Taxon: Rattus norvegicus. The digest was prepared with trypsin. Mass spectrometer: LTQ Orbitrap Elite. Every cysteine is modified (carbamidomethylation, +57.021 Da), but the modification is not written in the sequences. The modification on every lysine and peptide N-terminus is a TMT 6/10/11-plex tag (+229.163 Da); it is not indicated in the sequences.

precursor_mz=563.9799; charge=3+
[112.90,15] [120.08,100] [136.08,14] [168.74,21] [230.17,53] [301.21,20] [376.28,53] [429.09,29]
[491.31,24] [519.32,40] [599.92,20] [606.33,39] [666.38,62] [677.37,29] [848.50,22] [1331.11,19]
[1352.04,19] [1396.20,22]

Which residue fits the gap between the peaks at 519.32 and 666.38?
The separation is 147.06, consistent with phenylalanine (F) at residue mass 147.07.

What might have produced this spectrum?
AFAFVTFADDK (near certain)

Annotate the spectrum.
| m/z | ion |
|---|---|
| 120.08 | imm F |
| 230.17 | cleaved tag |
| 301.21 | b1+ |
| 376.28 | y1+ |
| 491.31 | y2+ |
| 519.32 | b3+ |
| 606.33 | y3+ |
| 666.38 | b4+ |
| 677.37 | y4+ |
| 848.50 | b6-H2O+ |

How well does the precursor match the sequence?
The calculated m/z is 563.9799, so the error is 0.0 ppm.